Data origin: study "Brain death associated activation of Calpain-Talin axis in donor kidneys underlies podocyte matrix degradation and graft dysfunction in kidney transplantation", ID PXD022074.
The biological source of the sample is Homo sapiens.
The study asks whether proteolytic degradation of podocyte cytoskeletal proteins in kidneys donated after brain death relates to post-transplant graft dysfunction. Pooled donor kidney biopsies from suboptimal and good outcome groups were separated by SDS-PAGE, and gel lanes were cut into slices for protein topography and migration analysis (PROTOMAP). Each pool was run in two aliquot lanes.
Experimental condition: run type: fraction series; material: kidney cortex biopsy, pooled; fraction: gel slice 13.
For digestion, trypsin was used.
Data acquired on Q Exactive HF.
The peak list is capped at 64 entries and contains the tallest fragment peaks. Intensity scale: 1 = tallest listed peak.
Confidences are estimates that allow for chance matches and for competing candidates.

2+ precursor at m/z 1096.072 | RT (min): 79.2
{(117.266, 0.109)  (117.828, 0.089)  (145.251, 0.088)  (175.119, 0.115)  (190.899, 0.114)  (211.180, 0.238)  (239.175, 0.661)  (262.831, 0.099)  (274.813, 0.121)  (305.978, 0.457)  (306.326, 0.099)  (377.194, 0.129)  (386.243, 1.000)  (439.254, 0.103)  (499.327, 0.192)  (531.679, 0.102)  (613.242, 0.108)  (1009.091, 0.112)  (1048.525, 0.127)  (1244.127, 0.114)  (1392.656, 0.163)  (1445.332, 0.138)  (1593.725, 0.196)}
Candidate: [+26.0157]-VIFLVNSGSEANELAMLMAR (toss-up, 40%)
Peak assignments:
386.243 b3+
239.175 b2+
211.180 a2+
1593.725 y15+
499.327 b4+
1392.656 y13+
377.194 y3+
1048.525 y9+
175.119 y1+